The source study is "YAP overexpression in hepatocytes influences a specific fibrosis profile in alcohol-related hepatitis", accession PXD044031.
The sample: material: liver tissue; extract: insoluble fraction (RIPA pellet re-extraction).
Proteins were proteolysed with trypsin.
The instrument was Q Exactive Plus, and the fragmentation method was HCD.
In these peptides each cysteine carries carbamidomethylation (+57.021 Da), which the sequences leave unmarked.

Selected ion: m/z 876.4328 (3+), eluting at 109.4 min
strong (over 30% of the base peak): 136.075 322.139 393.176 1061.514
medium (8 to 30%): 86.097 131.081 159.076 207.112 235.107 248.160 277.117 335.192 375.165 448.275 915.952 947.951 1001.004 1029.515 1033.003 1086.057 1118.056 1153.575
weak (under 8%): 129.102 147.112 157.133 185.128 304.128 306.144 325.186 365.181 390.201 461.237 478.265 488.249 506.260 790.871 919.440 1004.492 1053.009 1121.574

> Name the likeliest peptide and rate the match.
* SAYALGGLGSGICPNRETLM(ox)DLSTK (0.99)

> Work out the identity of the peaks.
y1 +K 147.112; y2 +T 248.160; y3 +S 335.192; y4 +L 448.275; y13++ 790.871; y16++ +SGI 919.440; y17++ +G 947.951; y18++ +L 1004.492; y20++ +GG 1061.514; y21++ +L 1118.056; y22++ +A 1153.575; b2 +SA 159.076; b3 +Y 322.139; b4 +A 393.176; b5 +L 506.260; b20++ 1033.003; y1-H2O 129.102; y17-CH4SO++ 915.952; y20-CH4SO++ 1029.515; y20-NH3++ 1053.009; y21-CH4SO++ 1086.057; y22-CH4SO++ 1121.574; b3-H2O 304.128; b4-H2O 375.165; b5-H2O 488.249; a2 131.081; a4 365.181; a5 478.265; internal AL-CO 157.133; internal AL 185.128; internal AY-CO 207.112; internal AY 235.107; internal AYA 306.144; imm. L/I 86.097; imm. Y 136.075